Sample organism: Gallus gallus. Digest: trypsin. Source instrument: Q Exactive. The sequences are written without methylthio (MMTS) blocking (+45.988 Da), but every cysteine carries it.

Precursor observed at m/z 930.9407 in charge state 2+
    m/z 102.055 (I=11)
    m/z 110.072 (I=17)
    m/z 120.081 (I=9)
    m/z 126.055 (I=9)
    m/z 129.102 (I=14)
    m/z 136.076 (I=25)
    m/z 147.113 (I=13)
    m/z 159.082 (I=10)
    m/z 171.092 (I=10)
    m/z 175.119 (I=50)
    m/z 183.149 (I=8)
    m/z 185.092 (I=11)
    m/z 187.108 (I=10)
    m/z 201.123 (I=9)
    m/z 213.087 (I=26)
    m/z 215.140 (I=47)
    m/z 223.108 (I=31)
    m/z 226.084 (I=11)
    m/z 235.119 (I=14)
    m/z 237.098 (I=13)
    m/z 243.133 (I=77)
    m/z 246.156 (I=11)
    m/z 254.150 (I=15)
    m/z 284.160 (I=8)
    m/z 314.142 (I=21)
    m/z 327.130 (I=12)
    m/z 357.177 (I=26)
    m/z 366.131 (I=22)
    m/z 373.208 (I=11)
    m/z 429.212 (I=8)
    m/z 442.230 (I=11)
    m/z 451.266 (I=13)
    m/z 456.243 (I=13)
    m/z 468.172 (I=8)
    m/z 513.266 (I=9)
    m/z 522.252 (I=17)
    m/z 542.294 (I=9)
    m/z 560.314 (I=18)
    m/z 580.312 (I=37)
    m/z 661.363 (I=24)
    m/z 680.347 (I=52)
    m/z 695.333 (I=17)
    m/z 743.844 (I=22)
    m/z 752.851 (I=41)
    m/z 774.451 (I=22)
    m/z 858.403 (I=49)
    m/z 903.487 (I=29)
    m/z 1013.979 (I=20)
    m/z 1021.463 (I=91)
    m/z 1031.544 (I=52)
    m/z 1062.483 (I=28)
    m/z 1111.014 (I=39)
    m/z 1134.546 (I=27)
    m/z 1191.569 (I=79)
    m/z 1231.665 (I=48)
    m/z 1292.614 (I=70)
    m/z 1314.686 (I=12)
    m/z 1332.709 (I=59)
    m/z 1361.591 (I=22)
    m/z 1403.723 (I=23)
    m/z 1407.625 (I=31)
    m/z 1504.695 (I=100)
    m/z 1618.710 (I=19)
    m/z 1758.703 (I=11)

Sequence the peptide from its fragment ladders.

Converting the precursor at m/z 930.9407 (2+) to neutral mass gives 1859.867 Da.

From the C-terminus, the y series, with water plus one proton (19.018) as its origin:
y1 175.119: +156.101 = R
y3 451.266: +276.147 = possibly L/I + Y
y4 580.312: +129.046 = E
y5 695.333: +115.021 = D
y6 858.403: +163.070 = Y
y7 1021.463: +163.060 = Y
y8 1134.546: +113.083 = L/I
y9 1191.569: +57.023 = G
y10 1292.614: +101.045 = T
y12 1504.695: +212.081 = possibly D + P
Whole peptide (MH+) minus the last y ion: 356.18 = residues not identified by this step

The b series goes from the N-terminus, and its starting value is a proton (1.007):
b2 243.133: +242.126 = possibly E + L/I, or K + N
b3 357.177: +114.044 = N

Combined: [gap 242.126]N[gap 212.081]TGLYYDE[gap 276.147]R. These steps give only the mass of each gap. Mass does not tell L from I, so L stands for either.

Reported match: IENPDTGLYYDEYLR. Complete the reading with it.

242.126 = IE (calculated 242.127)
212.081 = PD (calculated 212.080)
276.147 = YL (calculated 276.147)
Calculated mass 1859.858 Da; observed 1859.867 Da.

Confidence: very high, 99%
Marked peaks:
y1: 175.119
y3: 451.266
y4: 580.312
y5: 695.333
y6: 858.403
y7: 1021.463
y8: 1134.546
y9: 1191.569
y10: 1292.614
y12: 1504.695
y12++: 752.851
b2: 243.133
b3: 357.177
y12-H2O++: 743.844
a2: 215.140
int(PD-CO): 185.092
int(PD): 213.087
int(NPD): 327.130
imm(E): 102.055
imm(Y): 136.076